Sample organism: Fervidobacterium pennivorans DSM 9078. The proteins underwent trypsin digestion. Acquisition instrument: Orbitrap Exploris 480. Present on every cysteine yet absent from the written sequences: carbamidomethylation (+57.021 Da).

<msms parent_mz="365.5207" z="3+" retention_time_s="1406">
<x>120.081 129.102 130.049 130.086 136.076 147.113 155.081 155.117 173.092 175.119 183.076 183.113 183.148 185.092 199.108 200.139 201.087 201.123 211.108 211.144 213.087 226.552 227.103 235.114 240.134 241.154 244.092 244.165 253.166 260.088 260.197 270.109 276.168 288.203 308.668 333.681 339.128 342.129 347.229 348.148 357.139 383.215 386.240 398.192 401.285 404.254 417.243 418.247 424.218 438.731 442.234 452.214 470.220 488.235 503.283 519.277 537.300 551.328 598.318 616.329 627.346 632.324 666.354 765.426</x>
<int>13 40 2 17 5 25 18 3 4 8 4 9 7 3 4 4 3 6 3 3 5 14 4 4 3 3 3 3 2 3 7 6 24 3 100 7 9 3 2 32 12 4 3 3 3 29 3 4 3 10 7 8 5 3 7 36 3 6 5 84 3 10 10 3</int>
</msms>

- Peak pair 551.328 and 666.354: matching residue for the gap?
  A gap of 115.026 fits aspartate (D), residue mass 115.027.

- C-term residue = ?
  R, that is, arginine.

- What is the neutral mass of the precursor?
  It is 1093.540 Da, since (m/z − 1.00728) × 3 gives that value.

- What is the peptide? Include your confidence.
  {"EAEVDFKTR": "secure, 99%"}

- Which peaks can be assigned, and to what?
  120.08 [F immonium]; 173.09 [a2]; 175.12 [y1]; 183.08 [b2-H2O]; 201.09 [b2]; 276.17 [y2]; 333.68 [y5^2+]; 383.22 [y6^2+]; 438.73 [y7-H2O^2+]; 551.33 [y4]; 666.35 [y5]; 765.43 [y6]